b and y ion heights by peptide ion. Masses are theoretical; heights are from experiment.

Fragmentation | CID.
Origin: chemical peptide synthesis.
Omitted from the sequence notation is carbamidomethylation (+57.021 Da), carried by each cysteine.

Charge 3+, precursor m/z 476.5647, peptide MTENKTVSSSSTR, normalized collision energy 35
175.119	4	y1
225.619	2	y4++
233.095	19	b2
269.135	4	y5++
276.167	4	y2
312.651	17	y6++
353.165	6	b6++
362.138	4	b3
363.199	21	y3
402.700	21	b7++
412.709	6	y8++
446.216	21	b8++
450.231	42	y4
489.732	2	b9++
533.778	21	y10++
537.263	35	y5
576.764	6	b11++
598.299	81	y11++
604.276	6	b5
624.295	62	y6
648.823	100	y12++
705.324	10	b6
723.363	2	y7
804.392	21	b7
891.424	2	b8

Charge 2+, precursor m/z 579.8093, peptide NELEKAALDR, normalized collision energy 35
175.119	14	y1
244.093	35	b2
290.146	8	y2
337.203	6	y6++
357.177	59	b3
403.230	14	y3
458.267	69	y8++
474.267	49	y4
486.219	24	b4
522.788	41	y9++
545.304	100	y5
614.314	4	b5
673.399	80	y6
685.352	16	b6
756.389	10	b7
802.442	94	y7
869.473	6	b8
915.526	51	y8
984.500	31	b9

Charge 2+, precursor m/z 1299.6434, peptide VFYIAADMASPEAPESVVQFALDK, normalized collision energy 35
375.224	1	y3
446.261	3	y4
523.292	1	b4
593.329	5	y5
594.329	2	b5
665.366	3	b6
721.388	5	y6
780.393	5	b7
808.912	1	y15++
820.456	6	y7
909.951	5	y17++
911.433	7	b8
919.525	3	y8
982.470	21	b9
1006.557	4	y9
1038.501	2	y20++
1069.502	18	b10
1095.043	2	y21++
1135.599	2	y10
1232.652	41	y11
1366.635	16	b13
1432.732	4	y13
1529.785	100	y14
1592.730	1	b15
1616.817	49	y15
1687.854	12	y16
1778.831	3	b17
1818.894	4	y17
1877.899	5	b18
1933.921	3	y18

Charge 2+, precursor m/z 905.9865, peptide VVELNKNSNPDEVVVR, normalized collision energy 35
274.187	1	y2
328.187	8	b3
373.256	11	y3
441.271	5	b4
442.745	2	b8++
472.324	16	y4
507.764	2	y9++
548.293	1	b10++
555.314	7	b5
564.786	1	y10++
601.367	49	y5
628.833	7	y11++
683.409	7	b6
685.855	20	y12++
716.394	8	y6
719.862	2	b13++
742.397	27	y13++
769.396	2	b14++
797.452	28	b7
806.918	45	y14++
813.446	81	y7
856.452	13	y15++
884.484	14	b8
927.489	28	y8
998.527	27	b9
1014.521	57	y9
1095.579	3	b10
1128.564	100	y10
1210.606	22	b11
1256.659	30	y11
1339.649	9	b12
1370.702	26	y12
1438.717	7	b13
1483.786	4	y13
1537.786	4	b14
1612.829	3	y14
1636.854	7	b15

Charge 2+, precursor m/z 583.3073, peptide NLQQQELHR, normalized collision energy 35
175.119	15	y1
228.134	13	b2
277.656	4	y4++
312.178	33	y2
356.193	22	b3
405.714	4	y6++
425.262	31	y3
469.744	48	y7++
484.251	9	b4
496.251	2	b8++
526.286	69	y8++
554.305	44	y4
612.310	13	b5
682.363	50	y5
741.353	4	b6
810.422	100	y6
854.437	9	b7
938.480	63	y7
991.496	37	b8

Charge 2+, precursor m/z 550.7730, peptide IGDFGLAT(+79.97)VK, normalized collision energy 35
171.113	10	b2
246.181	11	y2
286.140	39	b3
408.207	3	y7++
427.195	32	y3
433.208	22	b4
465.720	5	y8++
490.230	19	b5
494.231	3	y9++
498.232	48	y4
603.314	31	b6
611.316	21	y5
668.338	100	y6
674.351	25	b7
815.406	42	y7
855.365	2	b8
930.433	47	y8
954.433	4	b9
987.455	51	y9

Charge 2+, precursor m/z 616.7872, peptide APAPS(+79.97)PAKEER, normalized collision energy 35
175.119	1	y1
240.134	6	b3
304.162	36	y2
365.198	5	y6++
433.204	11	y3
448.697	100	y7++
497.224	74	y8++
504.185	7	b5
529.731	1	b10++
532.742	68	y9++
561.299	8	y4
581.269	14	y10++
672.275	5	b7
729.389	33	y6
800.370	9	b8
896.387	6	y7
929.413	8	b9
993.440	13	y8
1058.455	4	b10
1064.477	3	y9

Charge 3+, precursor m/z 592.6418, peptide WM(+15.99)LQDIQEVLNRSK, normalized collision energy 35
252.648	12	y4++
309.190	1	y5++
334.122	7	b2
358.724	3	y6++
423.246	2	y7++
447.206	3	b3
487.275	5	y8++
504.289	4	y4
543.817	19	y9++
575.265	12	b4
601.330	6	y10++
617.373	4	y5
665.360	20	y11++
690.292	4	b5
716.441	3	y6
721.902	100	y12++
771.890	1	b12++
795.419	28	y13++
803.376	2	b6
815.406	5	b13++
845.484	3	y7